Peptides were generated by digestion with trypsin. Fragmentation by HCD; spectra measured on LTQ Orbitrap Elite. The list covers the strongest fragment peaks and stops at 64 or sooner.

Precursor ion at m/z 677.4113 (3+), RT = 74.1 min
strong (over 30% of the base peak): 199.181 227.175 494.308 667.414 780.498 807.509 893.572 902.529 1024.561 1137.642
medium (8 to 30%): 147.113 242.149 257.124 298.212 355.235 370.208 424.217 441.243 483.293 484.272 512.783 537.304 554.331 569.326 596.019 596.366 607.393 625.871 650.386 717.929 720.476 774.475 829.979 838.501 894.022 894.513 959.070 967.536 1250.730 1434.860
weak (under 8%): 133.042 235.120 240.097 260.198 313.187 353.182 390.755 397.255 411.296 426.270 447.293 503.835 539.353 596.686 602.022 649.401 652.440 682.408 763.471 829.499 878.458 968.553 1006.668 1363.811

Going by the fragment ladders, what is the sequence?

Neutral precursor mass: 2029.212 Da, from m/z 677.4113 at charge 3+.

y series, reading in from the C-terminus, initial value water plus a proton (19.018):
y1 147.113: +128.095 = K
y2 260.198: +113.085 = L/I
y3 397.255: +137.057 = H
y4 494.308: +97.053 = P
y5 607.393: +113.085 = L/I
y6 720.476: +113.083 = L/I
y7 807.509: +87.033 = S
y8 967.536: +160.027 = C(+57.02)
y9 1024.561: +57.025 = G
y10 1137.642: +113.081 = L/I
y11 1250.730: +113.088 = L/I
y12 1363.811: +113.081 = L/I
y13 1434.860: +71.049 = A
Last y ion to MH+: 595.36 = residues not identified by this step

Take a proton (1.007) as the start and read the b series from the N-terminus:
b2 227.175: +226.168 = maybe L/I + L/I
b3 355.235: +128.060 = Q
b4 483.293: +128.058 = Q
b6 667.414: +184.121 = a gap (could be A + L/I, in either order)
b7 780.498: +113.084 = L/I
b8 893.572: +113.074 = L/I
b9 1006.668: +113.096 = L/I

Given the precursor mass, the b ion at 483.293 and the y ion at 1434.860 break bonds that are 113.07 apart: L/I

These singly charged ions give only part of the sequence: [gap 226.168]QQLALLLGC(+57.02)SLLPHLK. Read L as L or I.

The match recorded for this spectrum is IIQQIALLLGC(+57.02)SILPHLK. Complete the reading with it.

- II: calculated 226.168, observed 226.168
Calculated mass 2029.212 Da; observed 2029.212 Da.

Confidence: near certain, 99%
Marked peaks:
mz,ion
133.042,imm C(cam)
147.113,y1
199.181,a2
227.175,b2
235.120,int(PH)
242.149,int(IQ)
257.124,int(QQ)
260.198,y2
298.212,int(IAL)
313.187,int(QIA)
355.235,b3
370.208,int(IQQ)
397.255,y3
411.296,int(IALL)
426.270,int(QIAL)
441.243,int(QQIA)
483.293,b4
484.272,y8^2+
494.308,y4
512.783,y9^2+
569.326,y10^2+
602.022,y16^3+
607.393,y5
625.871,y11^2+
649.401,b6-H2O
650.386,b6-NH3
667.414,b6
682.408,y12^2+
717.929,y13^2+
720.476,y6
763.471,b7-NH3
774.475,y14^2+
780.498,b7
807.509,y7
829.499,y15-H2O^2+
829.979,y15-NH3^2+
838.501,y15^2+
893.572,b8
894.022,y16-NH3^2+
902.529,y16^2+
959.070,y17^2+
967.536,y8
1006.668,b9
1024.561,y9
1137.642,y10
1250.730,y11
1363.811,y12
1434.860,y13